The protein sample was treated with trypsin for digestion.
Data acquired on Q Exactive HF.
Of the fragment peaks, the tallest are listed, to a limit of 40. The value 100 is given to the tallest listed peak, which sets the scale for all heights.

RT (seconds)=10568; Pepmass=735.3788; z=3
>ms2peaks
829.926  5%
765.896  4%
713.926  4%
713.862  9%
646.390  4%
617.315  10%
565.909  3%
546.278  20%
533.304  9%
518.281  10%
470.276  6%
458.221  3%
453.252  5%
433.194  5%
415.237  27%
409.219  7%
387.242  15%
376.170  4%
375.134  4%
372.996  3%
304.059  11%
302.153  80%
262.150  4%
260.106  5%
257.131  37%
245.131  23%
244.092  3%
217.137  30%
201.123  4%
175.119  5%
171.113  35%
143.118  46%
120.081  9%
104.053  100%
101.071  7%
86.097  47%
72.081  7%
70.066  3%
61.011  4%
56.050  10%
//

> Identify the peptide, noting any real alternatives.
GLMLMQDTQLIETLAHFSR (confidence 99%)

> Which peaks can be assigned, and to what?
86.097 is imm. L/I | 101.071 is imm. Q | 104.053 is imm. M | 120.081 is imm. F | 143.118 is a2 | 171.113 is b2 | 175.119 is y1 | 217.137 is int. LM-CO | 244.092 is int. QD | 245.131 is int. LM | 260.106 is int. MQ | 262.150 is y2 | 302.153 is b3 | 375.134 is int. MQD | 376.170 is int. MLM | 387.242 is a4 | 409.219 is y3 | 415.237 is b4 | 458.221 is int. DTQL | 518.281 is a5 | 546.278 is b5 | 617.315 is y5 | 765.896 is y13(2+) | 829.926 is y14(2+)

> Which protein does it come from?
Catalase (CNAG_05256, J9VJW0), residues 32 to 50.